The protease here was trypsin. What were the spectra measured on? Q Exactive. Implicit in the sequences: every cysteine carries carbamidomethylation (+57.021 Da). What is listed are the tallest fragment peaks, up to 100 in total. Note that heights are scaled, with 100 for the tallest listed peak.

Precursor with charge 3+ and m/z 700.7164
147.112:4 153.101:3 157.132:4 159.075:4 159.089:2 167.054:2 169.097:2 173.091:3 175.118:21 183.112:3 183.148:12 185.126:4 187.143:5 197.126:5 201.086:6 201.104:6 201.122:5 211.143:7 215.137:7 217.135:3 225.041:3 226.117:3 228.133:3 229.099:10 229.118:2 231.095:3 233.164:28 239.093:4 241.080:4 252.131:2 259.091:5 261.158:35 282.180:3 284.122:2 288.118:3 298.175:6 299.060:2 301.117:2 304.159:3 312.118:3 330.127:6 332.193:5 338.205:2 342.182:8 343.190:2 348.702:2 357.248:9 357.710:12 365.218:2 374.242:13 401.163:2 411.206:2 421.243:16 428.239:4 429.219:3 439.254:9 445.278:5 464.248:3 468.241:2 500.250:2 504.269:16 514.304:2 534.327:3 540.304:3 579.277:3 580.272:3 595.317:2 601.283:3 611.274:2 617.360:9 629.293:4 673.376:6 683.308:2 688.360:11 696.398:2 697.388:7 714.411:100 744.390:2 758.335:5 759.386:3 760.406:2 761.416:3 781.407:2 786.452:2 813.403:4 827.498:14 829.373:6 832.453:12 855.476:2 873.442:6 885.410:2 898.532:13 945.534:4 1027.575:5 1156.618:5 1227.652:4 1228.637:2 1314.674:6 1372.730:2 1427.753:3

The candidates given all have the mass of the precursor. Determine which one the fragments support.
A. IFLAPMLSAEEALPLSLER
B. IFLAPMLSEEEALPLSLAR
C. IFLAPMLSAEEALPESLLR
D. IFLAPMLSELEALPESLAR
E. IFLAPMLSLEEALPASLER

Answer: A, IFLAPMLSAEEALPLSLER.

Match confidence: 99%
Ion assignments: 714.411: y(6)+, 261.158: b(2)+, 233.164: a(2)+, 175.118: y(1)+, 504.269: y(4)+, 827.498: y(7)+, 374.242: b(3)+, 898.532: y(8)+, 357.710: y(6)++, 183.148: int(LP-CO), 229.099: int(PM), 617.360: y(5)+, 342.182: int(PML), 211.143: int(LP), 697.388: y(6)-NH3+, 1314.674: y(12)+, 201.104: int(PM-CO), 201.086: int(AE), 330.127: int(AEE), 673.376: b(6)+, 298.175: int(PLS), 1027.575: y(9)+, 259.091: int(EE), 1156.618: y(10)+, 445.278: b(4)+, 201.122: int(LS), 332.193: int(FLA), 157.132: int(LA-CO), 1227.652: y(11)+, 629.293: int(PMLSAE), 159.075: int(SA), 185.126: int(LA), 241.080: int(EE-H2O), 540.304: int(PLSLE), 304.159: y(2)+, 231.095: int(EE-CO), 288.118: int(SAE), 173.091: int(AE-CO), 282.180: int(LAP), 312.118: int(AEE-H2O), 183.112: int(LS-H2O), 1427.753: y(13)+, 696.398: y(6)-H2O+, 855.476: b(8)-H2O+, 500.250: int(PMLSA), 786.452: b(7)+, 169.097: int(AP), 348.702: y(6)-H2O++, 401.163: int(AEEA)
Likely interfering peptide: QILTLAQEFPIK [z=2] - 147.112: y(1)+, 357.248: y(3)+, 761.416: y(6)+, 832.453: y(7)+, 945.534: y(8)+